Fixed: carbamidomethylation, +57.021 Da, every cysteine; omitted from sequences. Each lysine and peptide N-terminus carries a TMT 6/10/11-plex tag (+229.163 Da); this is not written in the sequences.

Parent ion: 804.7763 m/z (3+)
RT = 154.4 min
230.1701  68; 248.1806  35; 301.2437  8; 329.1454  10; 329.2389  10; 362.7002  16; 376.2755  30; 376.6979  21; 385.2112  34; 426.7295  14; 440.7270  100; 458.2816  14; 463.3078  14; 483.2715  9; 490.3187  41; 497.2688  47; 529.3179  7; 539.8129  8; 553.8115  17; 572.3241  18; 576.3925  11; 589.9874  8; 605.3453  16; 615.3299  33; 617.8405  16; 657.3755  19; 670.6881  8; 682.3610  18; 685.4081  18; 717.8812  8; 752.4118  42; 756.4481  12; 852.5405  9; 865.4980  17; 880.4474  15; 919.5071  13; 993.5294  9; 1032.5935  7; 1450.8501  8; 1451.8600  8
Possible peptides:
#1 EQQHQLIQEALIFDNK (fairly confident, 90%)
Modifications: only the fixed ones | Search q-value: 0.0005 | Protein: Alpha-actinin-4 (ACTN4, O43707) | Location: 708-723 | Species: Homo sapiens | Neutral mass: 2411.307 Da | Peptide ends: one end was not made by the enzyme | Order taken from the database: E1-Q3
Fragment ions:
cleaved tag 230.1701
int(QEA) 329.1454
y1 376.2755
b4^2+ 376.6979
b5^2+ 440.7270
y2 490.3187
b6^2+ 497.2688
b7^2+ 553.8115
y3 605.3453
b3 615.3299
b8^2+ 617.8405
b9^2+ 682.3610
b10^2+ 717.8812
y4 752.4118
y5 865.4980
b5 880.4474
b6 993.5294
y7-NH3 1032.5935

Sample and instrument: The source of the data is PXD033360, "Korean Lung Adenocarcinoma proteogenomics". Source species: Homo sapiens. Sample details: material: lung tissue; clinical group: never-smoker lung adenocarcinoma without EGFR or ALK alteration; extract: tryptic peptides, high-pH reversed-phase fraction, global proteome; fraction: 11. Digestion of the proteins employed trypsin. The instrument was Q Exactive, and the fragmentation method was HCD.